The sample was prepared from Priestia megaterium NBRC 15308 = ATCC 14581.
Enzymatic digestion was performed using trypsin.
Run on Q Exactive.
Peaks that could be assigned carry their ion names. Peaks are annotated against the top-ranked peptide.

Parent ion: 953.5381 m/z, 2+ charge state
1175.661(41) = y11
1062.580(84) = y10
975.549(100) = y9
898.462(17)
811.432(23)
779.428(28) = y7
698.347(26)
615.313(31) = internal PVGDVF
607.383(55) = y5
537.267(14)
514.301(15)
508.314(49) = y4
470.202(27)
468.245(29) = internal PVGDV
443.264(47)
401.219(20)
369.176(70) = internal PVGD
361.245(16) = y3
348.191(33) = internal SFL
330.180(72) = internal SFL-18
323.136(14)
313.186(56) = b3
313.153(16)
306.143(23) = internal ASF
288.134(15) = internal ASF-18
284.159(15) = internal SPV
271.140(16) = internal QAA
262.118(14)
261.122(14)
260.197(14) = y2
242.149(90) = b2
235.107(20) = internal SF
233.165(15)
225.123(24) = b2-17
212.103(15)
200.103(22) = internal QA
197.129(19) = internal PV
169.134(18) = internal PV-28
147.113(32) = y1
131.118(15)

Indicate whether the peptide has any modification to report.
None to report.

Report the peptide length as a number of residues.
Number of residues: 18.

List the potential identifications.
LQAASFLLSPVGDVFTIK (confidence 99%)

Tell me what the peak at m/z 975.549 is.
m/z 975.549: y9, the last 9 residues (PVGDVFTIK), charge 1+.

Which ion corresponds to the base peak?
Identity of m/z 975.549: y9 - the last 9 residues (PVGDVFTIK), charge 1+.